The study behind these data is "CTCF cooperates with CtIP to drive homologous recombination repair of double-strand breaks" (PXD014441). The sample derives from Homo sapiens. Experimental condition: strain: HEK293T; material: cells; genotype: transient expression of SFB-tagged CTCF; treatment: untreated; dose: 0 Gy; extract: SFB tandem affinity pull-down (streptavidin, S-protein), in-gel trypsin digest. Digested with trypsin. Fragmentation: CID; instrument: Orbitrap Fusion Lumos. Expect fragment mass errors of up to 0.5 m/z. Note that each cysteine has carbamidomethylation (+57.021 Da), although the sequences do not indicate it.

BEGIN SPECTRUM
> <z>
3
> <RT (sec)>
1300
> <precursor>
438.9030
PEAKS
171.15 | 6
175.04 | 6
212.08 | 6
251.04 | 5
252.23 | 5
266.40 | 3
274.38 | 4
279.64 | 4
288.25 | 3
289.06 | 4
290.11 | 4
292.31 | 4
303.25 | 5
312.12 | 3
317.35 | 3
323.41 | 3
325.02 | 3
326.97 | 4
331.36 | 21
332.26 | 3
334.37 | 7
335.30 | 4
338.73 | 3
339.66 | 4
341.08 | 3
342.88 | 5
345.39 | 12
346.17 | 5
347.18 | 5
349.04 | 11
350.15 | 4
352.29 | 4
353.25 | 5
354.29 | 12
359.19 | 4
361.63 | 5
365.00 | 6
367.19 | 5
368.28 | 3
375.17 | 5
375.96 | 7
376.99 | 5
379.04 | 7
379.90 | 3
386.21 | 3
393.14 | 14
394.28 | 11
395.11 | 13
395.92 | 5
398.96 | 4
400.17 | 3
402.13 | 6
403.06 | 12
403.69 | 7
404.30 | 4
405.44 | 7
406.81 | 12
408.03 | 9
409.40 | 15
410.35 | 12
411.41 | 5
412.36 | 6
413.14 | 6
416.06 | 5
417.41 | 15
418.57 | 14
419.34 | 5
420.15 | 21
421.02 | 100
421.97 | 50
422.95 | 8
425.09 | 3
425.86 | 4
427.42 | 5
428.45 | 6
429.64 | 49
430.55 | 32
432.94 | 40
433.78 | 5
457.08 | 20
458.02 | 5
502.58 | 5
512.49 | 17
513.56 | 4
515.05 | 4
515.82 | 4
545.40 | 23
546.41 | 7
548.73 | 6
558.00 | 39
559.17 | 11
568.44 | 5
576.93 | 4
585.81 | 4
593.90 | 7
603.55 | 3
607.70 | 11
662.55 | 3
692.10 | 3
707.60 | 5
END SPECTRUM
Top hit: AGCLGVNLIGANR, fairly confident
Chemical formula: C54H95N19O17S | Calculated mass: 1313.6874 Da | Mass error: -0.2 ppm | Share of listed intensity explained: 10% | Cleavages seen: 3 of 12 | Species: Homo sapiens | Observed mass: 1313.687 Da
Interpreted peaks:
393.14	b(8)^2+
402.13	b(4)
417.41	y(4)
432.94	precursor-18^3+
457.08	y(9)^2+